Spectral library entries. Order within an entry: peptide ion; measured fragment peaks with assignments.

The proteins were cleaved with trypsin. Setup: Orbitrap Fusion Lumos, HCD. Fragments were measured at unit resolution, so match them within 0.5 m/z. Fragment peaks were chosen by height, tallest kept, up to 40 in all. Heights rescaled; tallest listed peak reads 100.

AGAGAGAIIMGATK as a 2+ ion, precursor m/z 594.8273
x = 155.05 ab = 33
x = 173.08 ab = 22
x = 186.06 ab = 21
x = 200.13 ab = 24 label = b3
x = 204.14 ab = 49
x = 212.09 ab = 17
x = 226.22 ab = 19
x = 229.09 ab = 35
x = 257.15 ab = 42 label = b4
x = 262.18 ab = 14
x = 283.15 ab = 22
x = 300.21 ab = 38 label = a5
x = 355.17 ab = 23
x = 357.21 ab = 22 label = a6
x = 367.26 ab = 63 label = y7^2 or b6-H2O
x = 370.21 ab = 16
x = 375.14 ab = 28
x = 376.23 ab = 41 label = y4
x = 456.31 ab = 19 label = b7
x = 480.27 ab = 14
x = 507.33 ab = 56 label = y5
x = 572.40 ab = 20
x = 577.33 ab = 19
x = 585.67 ab = 20 label = parent-H2O^2
x = 586.34 ab = 18
x = 620.38 ab = 69 label = y6
x = 621.22 ab = 15 label = y6 isotope
x = 699.51 ab = 60
x = 700.44 ab = 74
x = 701.39 ab = 20
x = 706.38 ab = 14
x = 733.51 ab = 46 label = y7
x = 804.50 ab = 40 label = y8
x = 813.60 ab = 20 label = b10
x = 847.60 ab = 19
x = 861.48 ab = 100 label = y9
x = 862.52 ab = 44 label = y9 isotope
x = 932.62 ab = 29 label = y10
x = 988.51 ab = 29
x = 989.52 ab = 57 label = y11
Conf.: very likely, 90%

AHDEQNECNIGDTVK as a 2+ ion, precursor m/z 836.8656
x = 166.08 ab = 11
x = 181.18 ab = 24 label = a2
x = 192.15 ab = 26 label = b2-NH3
x = 209.14 ab = 100 label = b2
x = 246.25 ab = 13 label = y2
x = 253.18 ab = 10
x = 306.21 ab = 11 label = b3-H2O
x = 324.22 ab = 41 label = b3
x = 347.29 ab = 24 label = y3
x = 453.27 ab = 21 label = b4
x = 462.34 ab = 10 label = y4
x = 519.41 ab = 46 label = y5
x = 520.36 ab = 10 label = y5 isotope
x = 581.32 ab = 17 label = b5
x = 632.45 ab = 15 label = y6
x = 695.38 ab = 12 label = b6
x = 746.49 ab = 14 label = y7
x = 792.71 ab = 12
x = 801.66 ab = 46 label = y14^2
x = 819.66 ab = 21
x = 824.40 ab = 17 label = b7
x = 828.29 ab = 19
x = 849.52 ab = 24 label = y8
x = 927.42 ab = 10 label = b8
x = 978.58 ab = 15 label = y9
x = 1024.40 ab = 9 label = b9-NH3
x = 1041.44 ab = 28 label = b9
x = 1042.42 ab = 13 label = b9 isotope
x = 1092.58 ab = 30 label = y10
x = 1093.54 ab = 14 label = y10 isotope
x = 1154.50 ab = 19 label = b10
x = 1155.50 ab = 10 label = b10 isotope
x = 1203.62 ab = 17 label = y11-NH3
x = 1220.67 ab = 17 label = y11
x = 1326.57 ab = 10 label = b12
x = 1349.66 ab = 26 label = y12
x = 1350.67 ab = 18 label = y12 isotope
x = 1447.67 ab = 15 label = y13-NH3
x = 1464.74 ab = 71 label = y13
x = 1465.69 ab = 47 label = y13 isotope
Conf.: near certain, 99%